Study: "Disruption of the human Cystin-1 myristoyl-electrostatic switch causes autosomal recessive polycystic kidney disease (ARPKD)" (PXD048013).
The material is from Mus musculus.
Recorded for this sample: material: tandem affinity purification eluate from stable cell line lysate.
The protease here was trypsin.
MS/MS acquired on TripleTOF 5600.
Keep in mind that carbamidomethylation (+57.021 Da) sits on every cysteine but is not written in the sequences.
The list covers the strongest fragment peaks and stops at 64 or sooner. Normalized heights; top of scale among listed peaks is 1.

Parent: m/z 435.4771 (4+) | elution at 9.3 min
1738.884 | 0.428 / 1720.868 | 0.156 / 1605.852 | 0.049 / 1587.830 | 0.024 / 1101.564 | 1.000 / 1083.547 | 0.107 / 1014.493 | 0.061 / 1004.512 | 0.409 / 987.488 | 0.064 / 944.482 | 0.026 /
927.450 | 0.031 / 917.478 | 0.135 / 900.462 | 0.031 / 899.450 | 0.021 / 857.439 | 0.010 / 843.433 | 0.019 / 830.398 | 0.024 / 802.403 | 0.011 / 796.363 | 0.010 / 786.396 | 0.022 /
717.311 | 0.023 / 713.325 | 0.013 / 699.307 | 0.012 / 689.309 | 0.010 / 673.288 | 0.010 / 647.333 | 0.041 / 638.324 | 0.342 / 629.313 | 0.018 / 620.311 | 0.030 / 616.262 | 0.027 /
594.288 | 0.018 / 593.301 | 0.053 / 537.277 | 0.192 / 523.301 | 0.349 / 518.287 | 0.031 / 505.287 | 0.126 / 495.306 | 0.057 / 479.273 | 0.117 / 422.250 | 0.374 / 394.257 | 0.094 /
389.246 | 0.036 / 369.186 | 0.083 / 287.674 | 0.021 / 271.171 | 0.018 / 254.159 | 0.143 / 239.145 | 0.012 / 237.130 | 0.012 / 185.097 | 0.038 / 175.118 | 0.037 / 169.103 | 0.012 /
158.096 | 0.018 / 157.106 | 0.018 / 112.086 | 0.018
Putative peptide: DPRPATPSGGREETLR (99%)
Modifications: none
Chemical formula: C71H119N25O26
Explained intensity: 80%
Bonds covered: 9 of 15
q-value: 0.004
From protein: Cystin-1 (Cys1, Q8R4T1)
Taxon: Mus musculus
Order taken from the database: D1-R3, P4-A5, G9-R11, T14-L15
Marked peaks:
175.118: y1
389.246: y3
518.287: y4
647.333: y5
917.478: y8
1004.512: y9
1101.564: y10
369.186: b3
185.097: b3++
537.277: b5
638.324: b6
843.433: y7-NH3
900.462: y8-NH3
987.488: y9-NH3
1083.547: y10-H2O
593.301: y11-NH3++
1605.852: y15-H2O
620.311: b6-H2O
1738.884: precursor
254.159: internal-PR
422.250: internal-PRPA
523.301: internal-PRPAT
112.086: imm. R-NH3